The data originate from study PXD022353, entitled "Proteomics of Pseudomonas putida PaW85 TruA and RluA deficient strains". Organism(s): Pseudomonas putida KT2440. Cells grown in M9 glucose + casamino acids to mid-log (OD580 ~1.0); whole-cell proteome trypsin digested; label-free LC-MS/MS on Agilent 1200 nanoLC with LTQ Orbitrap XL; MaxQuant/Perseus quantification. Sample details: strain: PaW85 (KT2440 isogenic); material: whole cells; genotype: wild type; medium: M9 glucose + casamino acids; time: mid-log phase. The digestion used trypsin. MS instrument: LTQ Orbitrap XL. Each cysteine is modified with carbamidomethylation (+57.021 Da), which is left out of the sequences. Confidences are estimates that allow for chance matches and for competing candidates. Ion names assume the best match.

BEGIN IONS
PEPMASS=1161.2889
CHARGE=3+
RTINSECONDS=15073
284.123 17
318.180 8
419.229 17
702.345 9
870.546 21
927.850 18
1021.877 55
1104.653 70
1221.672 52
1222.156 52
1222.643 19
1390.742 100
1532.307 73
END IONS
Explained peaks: internal PGE 284.12; b(3) 318.18; b(4) 419.23; b(7) 702.35; y(8) 870.55; y(10) 1104.65; y(23)++ 1221.67; y(27)++ 1390.74; y(30)++ 1532.31
Peptide call: FAVTPGEPAGIGPDLCLLLAADAQPHPLIAITSR
Reliability: low